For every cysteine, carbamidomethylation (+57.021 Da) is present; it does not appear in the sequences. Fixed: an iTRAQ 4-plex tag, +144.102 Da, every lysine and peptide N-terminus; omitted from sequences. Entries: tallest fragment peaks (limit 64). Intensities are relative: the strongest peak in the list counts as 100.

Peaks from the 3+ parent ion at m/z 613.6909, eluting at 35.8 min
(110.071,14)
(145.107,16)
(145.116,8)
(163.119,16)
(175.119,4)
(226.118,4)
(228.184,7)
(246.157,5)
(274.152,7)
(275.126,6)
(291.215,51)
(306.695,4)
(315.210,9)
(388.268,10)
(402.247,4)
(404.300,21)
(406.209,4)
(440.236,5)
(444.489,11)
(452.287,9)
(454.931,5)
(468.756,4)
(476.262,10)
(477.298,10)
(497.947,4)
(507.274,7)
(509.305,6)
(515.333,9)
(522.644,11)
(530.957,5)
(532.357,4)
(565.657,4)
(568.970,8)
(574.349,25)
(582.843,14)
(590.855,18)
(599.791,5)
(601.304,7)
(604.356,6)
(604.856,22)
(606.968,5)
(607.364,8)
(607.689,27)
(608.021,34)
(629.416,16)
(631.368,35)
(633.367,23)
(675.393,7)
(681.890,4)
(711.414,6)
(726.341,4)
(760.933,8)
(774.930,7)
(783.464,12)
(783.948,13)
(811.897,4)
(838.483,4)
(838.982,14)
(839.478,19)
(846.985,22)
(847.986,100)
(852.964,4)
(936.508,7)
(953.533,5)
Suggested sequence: EKEFNKGPWK
Certainty: confident
PTMs: only the fixed ones
Share of listed intensity explained: 41%
Bonds covered: 8 of 9
Protein match: DNA damage-binding protein 1 (DDB1, Q16531)
Protein's organism: Homo sapiens
Precursor neutral mass: 1838.051 Da
Residues whose order the peaks leave open: K2-E3
Annotated peaks:
(110.071,14) [unknown]
(145.107,16) [unknown]
(145.116,8) [unknown]
(163.119,16) [unknown]
(175.119,4) [unknown]
(226.118,4) [unknown]
(228.184,7) [unknown]
(246.157,5) [a1]
(274.152,7) [b1]
(275.126,6) [unknown]
(291.215,51) [y1]
(306.695,4) [unknown]
(315.210,9) [unknown]
(388.268,10) [unknown]
(402.247,4) [unknown]
(404.300,21) [unknown]
(406.209,4) [unknown]
(440.236,5) [unknown]
(444.489,11) [unknown]
(452.287,9) [y5++]
(454.931,5) [unknown]
(468.756,4) [b5++]
(476.262,10) [unknown]
(477.298,10) [y2]
(497.947,4) [unknown]
(507.274,7) [unknown]
(509.305,6) [y6++]
(515.333,9) [unknown]
(522.644,11) [y9+++]
(530.957,5) [unknown]
(532.357,4) [unknown]
(565.657,4) [unknown]
(568.970,8) [unknown]
(574.349,25) [y3]
(582.843,14) [y7++]
(590.855,18) [unknown]
(599.791,5) [unknown]
(601.304,7) [unknown]
(604.356,6) [unknown]
(604.856,22) [b6++]
(606.968,5) [unknown]
(607.364,8) [unknown]
(607.689,27) [parent-H2O+++]
(608.021,34) [parent-NH3+++]
(629.416,16) [unknown]
(631.368,35) [y4]
(633.367,23) [b7++]
(675.393,7) [b3]
(681.890,4) [b8++]
(711.414,6) [unknown]
(726.341,4) [unknown]
(760.933,8) [unknown]
(774.930,7) [b9++]
(783.464,12) [y9++]
(783.948,13) [unknown]
(811.897,4) [unknown]
(838.483,4) [unknown]
(838.982,14) [unknown]
(839.478,19) [unknown]
(846.985,22) [unknown]
(847.986,100) [unknown]
(852.964,4) [unknown]
(936.508,7) [b5]
(953.533,5) [unknown]

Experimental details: The sample was sourced from Homo sapiens. Conditions of this sample: strain: HCT116; material: cells; health: colorectal cancer; itraq mix: metastatic clone (116, 117) vs non-metastatic parent clone (114, 115). enzyme=trypsin. These spectra were measured on LTQ Orbitrap Velos.